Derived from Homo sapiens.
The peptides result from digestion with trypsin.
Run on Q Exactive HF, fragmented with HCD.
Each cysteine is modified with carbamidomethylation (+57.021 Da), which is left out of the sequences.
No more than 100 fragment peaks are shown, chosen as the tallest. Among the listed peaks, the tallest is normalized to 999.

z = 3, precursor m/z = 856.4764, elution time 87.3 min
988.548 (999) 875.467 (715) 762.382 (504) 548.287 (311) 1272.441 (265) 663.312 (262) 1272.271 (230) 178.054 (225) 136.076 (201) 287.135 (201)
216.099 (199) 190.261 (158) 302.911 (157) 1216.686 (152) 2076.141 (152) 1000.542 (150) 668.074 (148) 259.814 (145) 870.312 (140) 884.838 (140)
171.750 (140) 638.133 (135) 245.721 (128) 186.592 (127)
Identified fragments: y4 548.287, y5 663.312, y6 762.382, y7 875.467, y8 988.548, internal TN 216.099, internal ATN 287.135
Likeliest peptide: KQLLHSCTVIATNILLVDEIMR
Confidence: 0.60
Measured neutral mass: 2566.407 Da